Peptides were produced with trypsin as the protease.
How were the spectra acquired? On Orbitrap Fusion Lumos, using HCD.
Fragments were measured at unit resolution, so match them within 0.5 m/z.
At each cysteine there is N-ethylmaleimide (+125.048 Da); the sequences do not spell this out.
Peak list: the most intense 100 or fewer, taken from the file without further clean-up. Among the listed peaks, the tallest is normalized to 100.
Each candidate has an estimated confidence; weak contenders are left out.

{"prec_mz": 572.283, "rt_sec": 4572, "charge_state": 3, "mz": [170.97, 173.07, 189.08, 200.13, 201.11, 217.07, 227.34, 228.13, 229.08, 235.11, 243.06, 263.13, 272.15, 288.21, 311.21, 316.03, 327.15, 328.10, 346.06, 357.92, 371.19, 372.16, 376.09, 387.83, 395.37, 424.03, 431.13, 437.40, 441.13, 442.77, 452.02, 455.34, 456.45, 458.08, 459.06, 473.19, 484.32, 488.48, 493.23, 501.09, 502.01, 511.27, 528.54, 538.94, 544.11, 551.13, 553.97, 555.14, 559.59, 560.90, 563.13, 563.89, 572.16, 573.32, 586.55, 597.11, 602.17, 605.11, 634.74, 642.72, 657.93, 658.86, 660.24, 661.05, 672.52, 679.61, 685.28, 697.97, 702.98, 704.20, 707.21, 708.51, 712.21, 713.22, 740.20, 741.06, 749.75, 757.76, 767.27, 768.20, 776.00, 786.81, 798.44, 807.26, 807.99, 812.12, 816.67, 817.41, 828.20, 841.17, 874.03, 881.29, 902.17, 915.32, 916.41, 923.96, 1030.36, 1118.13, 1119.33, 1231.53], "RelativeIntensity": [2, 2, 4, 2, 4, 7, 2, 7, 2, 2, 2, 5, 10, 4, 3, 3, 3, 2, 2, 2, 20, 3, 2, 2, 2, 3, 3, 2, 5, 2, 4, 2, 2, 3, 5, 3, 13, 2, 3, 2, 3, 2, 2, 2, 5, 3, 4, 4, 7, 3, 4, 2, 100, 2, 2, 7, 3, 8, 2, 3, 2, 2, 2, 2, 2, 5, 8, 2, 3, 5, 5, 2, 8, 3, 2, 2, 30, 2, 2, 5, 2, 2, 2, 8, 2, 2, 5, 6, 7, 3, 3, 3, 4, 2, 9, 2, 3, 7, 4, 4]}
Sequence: TDEGREWEDILPVR (near certain, 99%)
Formula: C74H115N21O26; Calculated mass: 1713.8322 Da; Matched intensity: 22%; Residues whose order the peaks leave open: G4-D9, P12-R14
Peak assignments:
m/z 189.08: a2+
m/z 217.07: b2+
m/z 346.06: b3+
m/z 371.19: y3+
m/z 372.16: y3+ M+1
m/z 484.32: y4+
m/z 493.23: b8-H2O++
m/z 559.59: b9++
m/z 685.28: y11++
m/z 749.75: y12++
m/z 807.26: y13++
m/z 1231.53: b10+